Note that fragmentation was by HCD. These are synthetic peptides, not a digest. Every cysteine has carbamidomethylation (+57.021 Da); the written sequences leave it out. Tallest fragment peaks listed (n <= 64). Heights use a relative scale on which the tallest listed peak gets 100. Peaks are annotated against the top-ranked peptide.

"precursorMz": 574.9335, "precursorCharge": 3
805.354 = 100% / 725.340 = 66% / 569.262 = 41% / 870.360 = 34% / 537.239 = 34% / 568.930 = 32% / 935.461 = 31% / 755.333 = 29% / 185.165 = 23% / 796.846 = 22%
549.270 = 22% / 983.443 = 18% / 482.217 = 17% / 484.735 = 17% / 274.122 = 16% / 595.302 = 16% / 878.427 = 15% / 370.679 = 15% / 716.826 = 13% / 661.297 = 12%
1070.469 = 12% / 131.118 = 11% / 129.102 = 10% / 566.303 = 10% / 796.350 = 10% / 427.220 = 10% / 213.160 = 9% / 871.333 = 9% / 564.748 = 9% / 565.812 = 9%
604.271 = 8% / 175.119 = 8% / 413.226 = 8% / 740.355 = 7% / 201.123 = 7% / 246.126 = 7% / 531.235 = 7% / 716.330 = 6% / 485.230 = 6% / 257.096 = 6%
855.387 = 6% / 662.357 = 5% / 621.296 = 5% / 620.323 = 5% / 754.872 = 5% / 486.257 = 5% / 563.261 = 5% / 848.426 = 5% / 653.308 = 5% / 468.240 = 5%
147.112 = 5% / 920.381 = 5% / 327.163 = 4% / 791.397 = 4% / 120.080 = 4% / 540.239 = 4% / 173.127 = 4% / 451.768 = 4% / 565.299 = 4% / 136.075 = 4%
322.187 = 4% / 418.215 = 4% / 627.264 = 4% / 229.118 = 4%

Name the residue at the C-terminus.
Arginine (R).

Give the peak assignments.
175.119 = y1 +R; 322.187 = y2 +F; 482.217 = y3 +C; 595.302 = y4 +L; 755.333 = y5 +C; 870.360 = y6 +D; 983.443 = y7 +L; 1070.469 = y8 +S; 604.271 = y9++ +H; 661.297 = y10++ +N; 725.340 = y11++ +K; 805.354 = y12++ +C; 537.239 = y12+++; 274.122 = b2 +IC; 327.163 = b5++ +KNH; 740.355 = b6 +S; 370.679 = b6++; 427.220 = b7++ +L; 484.735 = b8++ +D; 564.748 = b9++ +C; 621.296 = b10++ +L; 716.330 = y11-H2O++; 716.826 = y11-NH3++; 796.350 = y12-H2O++; 796.846 = y12-NH3++; 418.215 = b7-H2O++; 246.126 = a2; 568.930 = p-H2O+++; 569.262 = p-NH3+++; 173.127 = SL-CO internal; 201.123 = SL internal; 229.118 = LD internal; 120.080 = imm(F)

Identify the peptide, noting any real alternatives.
ICKNHSLDCLCFR, probability 0.99